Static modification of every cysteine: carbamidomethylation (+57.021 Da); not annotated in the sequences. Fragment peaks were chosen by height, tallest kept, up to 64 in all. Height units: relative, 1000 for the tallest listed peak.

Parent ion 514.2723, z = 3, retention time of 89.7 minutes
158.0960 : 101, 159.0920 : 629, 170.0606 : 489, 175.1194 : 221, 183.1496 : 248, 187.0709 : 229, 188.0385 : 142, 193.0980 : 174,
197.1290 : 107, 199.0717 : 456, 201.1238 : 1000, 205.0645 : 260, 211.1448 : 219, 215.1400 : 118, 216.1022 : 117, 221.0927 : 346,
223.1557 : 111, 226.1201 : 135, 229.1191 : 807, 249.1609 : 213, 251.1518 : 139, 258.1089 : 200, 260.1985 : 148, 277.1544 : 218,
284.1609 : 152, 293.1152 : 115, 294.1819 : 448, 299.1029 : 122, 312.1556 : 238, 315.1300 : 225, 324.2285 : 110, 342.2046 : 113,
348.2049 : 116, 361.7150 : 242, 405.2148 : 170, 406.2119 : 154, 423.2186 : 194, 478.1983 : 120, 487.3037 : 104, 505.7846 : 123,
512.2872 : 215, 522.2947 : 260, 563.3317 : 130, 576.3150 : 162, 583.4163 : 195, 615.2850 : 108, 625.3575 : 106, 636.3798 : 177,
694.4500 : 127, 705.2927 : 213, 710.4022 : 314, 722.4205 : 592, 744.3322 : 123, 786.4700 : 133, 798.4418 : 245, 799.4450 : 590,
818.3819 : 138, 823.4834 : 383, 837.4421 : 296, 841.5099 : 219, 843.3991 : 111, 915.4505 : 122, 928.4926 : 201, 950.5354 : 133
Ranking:
* YGAGEILDPLHIDK, probability 90%
Elemental formula: C70H109N17O22; Monoisotopic mass: 1539.7933 Da; Precursor error: +1.1 ppm; Bonds covered: 7 of 13; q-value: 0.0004
Annotation:
mz,ion
193.0980,a(2)+
221.0927,b(2)+
361.7150,y(6)++
478.1983,b(5)+
512.2872,y(4)+
625.3575,y(5)+
722.4205,y(6)+
837.4421,y(7)+
950.5354,y(8)+

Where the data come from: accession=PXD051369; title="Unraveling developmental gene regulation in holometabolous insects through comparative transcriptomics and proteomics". The sample was obtained from Bombyx mori. Sample details: material: whole animal; time: pupa, day 3 post-pupation; stage: pupa. Protease for the digest: trypsin. These are HCD spectra acquired on Orbitrap Exploris 480.